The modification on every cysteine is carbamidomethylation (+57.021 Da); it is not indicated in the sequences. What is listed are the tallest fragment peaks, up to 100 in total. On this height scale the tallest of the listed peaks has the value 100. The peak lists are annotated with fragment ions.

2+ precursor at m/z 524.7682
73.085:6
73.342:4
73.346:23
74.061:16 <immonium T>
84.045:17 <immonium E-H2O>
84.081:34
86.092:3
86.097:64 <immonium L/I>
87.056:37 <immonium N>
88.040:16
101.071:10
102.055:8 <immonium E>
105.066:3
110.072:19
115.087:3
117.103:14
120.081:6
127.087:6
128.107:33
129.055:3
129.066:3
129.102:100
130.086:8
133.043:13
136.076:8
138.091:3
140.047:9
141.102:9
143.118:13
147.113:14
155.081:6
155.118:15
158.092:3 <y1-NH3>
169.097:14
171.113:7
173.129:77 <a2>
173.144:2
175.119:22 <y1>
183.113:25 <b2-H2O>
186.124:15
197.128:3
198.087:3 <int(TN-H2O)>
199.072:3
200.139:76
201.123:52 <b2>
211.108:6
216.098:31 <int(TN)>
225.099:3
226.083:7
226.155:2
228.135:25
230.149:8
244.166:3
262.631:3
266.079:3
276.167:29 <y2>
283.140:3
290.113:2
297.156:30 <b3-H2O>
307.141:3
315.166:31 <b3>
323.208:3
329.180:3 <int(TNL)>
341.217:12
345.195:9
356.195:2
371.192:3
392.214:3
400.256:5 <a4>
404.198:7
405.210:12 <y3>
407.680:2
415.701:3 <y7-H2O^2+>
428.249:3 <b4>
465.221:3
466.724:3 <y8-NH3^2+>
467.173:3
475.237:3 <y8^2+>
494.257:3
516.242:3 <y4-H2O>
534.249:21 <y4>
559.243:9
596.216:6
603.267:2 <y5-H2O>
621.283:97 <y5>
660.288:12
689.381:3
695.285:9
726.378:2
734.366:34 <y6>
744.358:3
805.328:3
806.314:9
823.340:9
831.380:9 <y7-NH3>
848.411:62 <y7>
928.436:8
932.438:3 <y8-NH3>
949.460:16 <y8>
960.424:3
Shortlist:
1. VTNLSEETR, 99%
Mods: none | Elemental formula: C42H73N13O18 | Mass error: +2.1 ppm | Observed mass: 1047.522 Da
Probable second peptide in the scan: NIQVECCK/2 at m/z 525.74, with y1 147.113 | b2 228.135 | y2 307.141 | b3 356.195 | y3 467.173 | y4 596.216 | y5 695.285 | y6 823.340

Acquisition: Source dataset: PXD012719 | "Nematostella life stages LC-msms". Organism(s): Nematostella vectensis. Digested with trypsin. Spectra were recorded on Q Exactive using HCD fragmentation.